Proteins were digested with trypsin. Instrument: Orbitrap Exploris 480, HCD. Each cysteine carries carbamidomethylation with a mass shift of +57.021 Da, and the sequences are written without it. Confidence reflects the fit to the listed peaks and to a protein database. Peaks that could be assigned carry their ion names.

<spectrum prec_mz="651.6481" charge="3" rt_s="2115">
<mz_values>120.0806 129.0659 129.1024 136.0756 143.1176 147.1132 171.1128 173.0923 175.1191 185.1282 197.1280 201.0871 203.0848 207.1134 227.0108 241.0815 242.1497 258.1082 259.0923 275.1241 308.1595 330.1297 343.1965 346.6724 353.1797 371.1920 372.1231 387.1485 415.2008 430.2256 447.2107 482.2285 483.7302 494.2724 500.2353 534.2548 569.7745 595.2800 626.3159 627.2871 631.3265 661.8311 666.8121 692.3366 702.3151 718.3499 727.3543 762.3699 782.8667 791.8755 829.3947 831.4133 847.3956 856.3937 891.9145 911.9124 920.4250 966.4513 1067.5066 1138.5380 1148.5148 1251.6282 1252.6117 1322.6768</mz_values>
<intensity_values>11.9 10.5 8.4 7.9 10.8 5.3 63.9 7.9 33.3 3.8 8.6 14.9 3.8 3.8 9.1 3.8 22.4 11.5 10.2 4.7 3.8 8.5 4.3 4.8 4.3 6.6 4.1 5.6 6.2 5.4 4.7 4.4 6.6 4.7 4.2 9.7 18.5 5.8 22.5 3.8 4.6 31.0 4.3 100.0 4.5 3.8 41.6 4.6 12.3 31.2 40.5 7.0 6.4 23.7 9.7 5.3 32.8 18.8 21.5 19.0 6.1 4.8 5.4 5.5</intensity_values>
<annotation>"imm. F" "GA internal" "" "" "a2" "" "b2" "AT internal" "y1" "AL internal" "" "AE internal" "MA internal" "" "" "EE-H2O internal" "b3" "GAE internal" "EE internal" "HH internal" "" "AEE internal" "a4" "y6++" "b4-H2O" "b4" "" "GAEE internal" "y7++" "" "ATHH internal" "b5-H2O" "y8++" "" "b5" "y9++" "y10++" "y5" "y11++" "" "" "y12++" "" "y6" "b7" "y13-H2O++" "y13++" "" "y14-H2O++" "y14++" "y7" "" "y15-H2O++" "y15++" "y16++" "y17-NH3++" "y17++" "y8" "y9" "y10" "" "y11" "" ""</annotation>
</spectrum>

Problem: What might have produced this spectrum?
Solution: LGAEEMALATHHPSAFDR
Probability correct: 0.99

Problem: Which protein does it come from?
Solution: BCL11 transcription factor A (BCL11A, Q9H165), residues 282 to 299.

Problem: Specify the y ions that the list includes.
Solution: y1, y5, y6, y7, y8, y9, y10, y11, y12, y13, y14, y15, y16 and y17.

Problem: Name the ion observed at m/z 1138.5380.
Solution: The signal at m/z 1138.5380 is annotated y10: the last 10 residues (ATHHPSAFDR), charge 1+.